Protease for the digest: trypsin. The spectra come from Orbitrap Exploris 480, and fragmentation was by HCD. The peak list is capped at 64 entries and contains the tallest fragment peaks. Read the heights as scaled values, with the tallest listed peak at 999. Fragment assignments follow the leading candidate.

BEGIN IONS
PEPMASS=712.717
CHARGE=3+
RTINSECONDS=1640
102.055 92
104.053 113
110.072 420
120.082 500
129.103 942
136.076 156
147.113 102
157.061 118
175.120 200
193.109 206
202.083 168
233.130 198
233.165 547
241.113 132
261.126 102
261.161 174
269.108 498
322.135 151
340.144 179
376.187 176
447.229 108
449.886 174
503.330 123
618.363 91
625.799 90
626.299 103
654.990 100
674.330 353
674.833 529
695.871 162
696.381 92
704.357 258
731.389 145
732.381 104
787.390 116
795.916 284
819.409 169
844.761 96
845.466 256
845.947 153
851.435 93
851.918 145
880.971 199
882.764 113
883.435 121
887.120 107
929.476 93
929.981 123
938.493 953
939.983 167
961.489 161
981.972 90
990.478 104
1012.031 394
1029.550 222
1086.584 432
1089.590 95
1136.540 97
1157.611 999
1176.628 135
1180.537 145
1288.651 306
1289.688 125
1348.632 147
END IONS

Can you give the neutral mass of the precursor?
From (m/z − 1.00728) × 3 we get 2135.129 Da.

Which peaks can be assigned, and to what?
y1 +R 175.120; y4 +TVK 503.330; y5 +D 618.363; y8 +EDV 961.489; y9 +K 1089.590; y10 +S 1176.628; y11 +L 1289.688; y12++ +T 695.871; y13++ +A 731.389; y14++ +E 795.916; y15++ +V 845.466; y16++ +A 880.971; y17++ +D 938.493; y18++ +F 1012.031; b2 +IF 261.161; b3 +D 376.187; b4 +A 447.229; y17-H2O++ 929.476; y17-NH3++ 929.981; b11-H2O 1157.611; a2 233.165; imm E 102.055; imm F 120.082

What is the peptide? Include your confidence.
1. IFDAVEATLSKEDVDTVKR: near certain
Probable second peptide in the scan: HMAGPLSGLSGGWR/2 at m/z 713.36, with b2 269.108; b3 340.144; y7 732.381; y8 819.409; y10 1029.550; y13 1288.651